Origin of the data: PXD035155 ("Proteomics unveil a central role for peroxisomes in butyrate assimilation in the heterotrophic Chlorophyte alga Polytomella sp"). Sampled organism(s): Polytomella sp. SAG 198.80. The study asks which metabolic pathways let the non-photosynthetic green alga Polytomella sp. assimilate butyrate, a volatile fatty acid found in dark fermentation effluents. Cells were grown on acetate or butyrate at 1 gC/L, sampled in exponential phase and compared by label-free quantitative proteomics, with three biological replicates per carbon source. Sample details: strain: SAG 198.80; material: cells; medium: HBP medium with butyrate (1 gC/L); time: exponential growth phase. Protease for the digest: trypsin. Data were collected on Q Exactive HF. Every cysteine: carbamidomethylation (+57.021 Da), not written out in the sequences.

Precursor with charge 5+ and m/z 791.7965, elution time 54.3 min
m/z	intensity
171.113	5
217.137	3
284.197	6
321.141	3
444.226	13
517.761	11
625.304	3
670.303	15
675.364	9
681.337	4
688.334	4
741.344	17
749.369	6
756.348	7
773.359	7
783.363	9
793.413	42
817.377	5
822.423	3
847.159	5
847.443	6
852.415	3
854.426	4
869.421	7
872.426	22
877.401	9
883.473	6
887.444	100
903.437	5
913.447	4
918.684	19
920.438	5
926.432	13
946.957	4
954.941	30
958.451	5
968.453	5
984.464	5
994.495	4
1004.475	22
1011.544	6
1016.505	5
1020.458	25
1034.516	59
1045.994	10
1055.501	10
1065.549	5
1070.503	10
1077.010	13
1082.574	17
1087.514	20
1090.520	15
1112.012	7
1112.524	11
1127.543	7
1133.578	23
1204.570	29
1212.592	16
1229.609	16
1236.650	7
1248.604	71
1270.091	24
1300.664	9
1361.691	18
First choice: VAIMGVGGLGHLAIQFAHAM(+15.99)GCDVTAIDVFPDKEAEAK (confidence 30%); alternatively VAIM(+15.99)GVGGLGHLAIQFAHAMGCDVTAIDVFPDKEAEAK (confidence 25%)
Same sequence; the site is what is uncertain.
Labelled peaks, taking the likeliest candidate:
y6: 675.364
y8: 887.444
y8++: 444.226
y9: 1034.516
y9++: 517.761
y10: 1133.578
y11: 1248.604
y12: 1361.691
b2: 171.113
b3: 284.197
y7-NH3: 773.359
y8-H2O: 869.421
y9-H2O: 1016.505
int PDKEAE: 670.303